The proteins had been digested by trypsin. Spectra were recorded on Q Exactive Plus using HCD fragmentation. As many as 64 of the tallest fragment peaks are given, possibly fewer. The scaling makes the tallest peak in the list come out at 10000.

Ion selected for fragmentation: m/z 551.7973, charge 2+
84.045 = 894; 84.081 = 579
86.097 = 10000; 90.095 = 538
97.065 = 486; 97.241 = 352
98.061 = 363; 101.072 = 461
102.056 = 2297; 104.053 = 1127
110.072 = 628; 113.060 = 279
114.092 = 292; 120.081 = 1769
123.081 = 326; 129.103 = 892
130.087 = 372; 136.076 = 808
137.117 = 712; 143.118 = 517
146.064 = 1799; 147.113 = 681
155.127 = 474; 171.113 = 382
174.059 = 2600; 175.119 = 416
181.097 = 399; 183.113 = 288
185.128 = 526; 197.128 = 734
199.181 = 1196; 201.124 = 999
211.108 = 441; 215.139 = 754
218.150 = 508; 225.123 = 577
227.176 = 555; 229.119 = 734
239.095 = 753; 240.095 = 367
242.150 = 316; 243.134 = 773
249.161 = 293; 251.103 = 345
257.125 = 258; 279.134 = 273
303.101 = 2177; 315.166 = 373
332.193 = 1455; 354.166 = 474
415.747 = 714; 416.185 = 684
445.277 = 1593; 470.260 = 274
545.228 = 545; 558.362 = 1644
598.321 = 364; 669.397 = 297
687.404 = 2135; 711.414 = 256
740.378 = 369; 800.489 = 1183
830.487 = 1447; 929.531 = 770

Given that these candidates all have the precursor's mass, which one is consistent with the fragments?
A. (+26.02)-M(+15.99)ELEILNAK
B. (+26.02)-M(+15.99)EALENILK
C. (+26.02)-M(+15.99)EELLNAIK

(+26.02)-M(+15.99)ELEILNAK, labeled A. Count of matched b and y ions: 12 for A, 5 for B and 8 for C.

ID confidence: good
Matched peaks: Imm-L/I at 86.097; b1 at 174.059; Imm-E at 102.056; b2 at 303.101; y6 at 687.404; a1 at 146.064; y5 at 558.362; y4 at 445.277; y3 at 332.193; IL-CO internal at 199.181; y7 at 800.489; Imm-M at 104.053; y2-NH3 at 201.124; Imm-E-H2O at 84.045; y1-H2O at 129.103; EL internal at 243.134; y8 at 929.531; EL-CO internal at 215.139; b3 at 416.185; y1 at 147.113; Imm-K-NH3 at 84.081; EL-H2O internal at 225.123; IL internal at 227.176; b4 at 545.228; y2 at 218.150; y3-NH3 at 315.166; y1-NH3 at 130.087; y6-H2O at 669.397; EILN internal at 470.260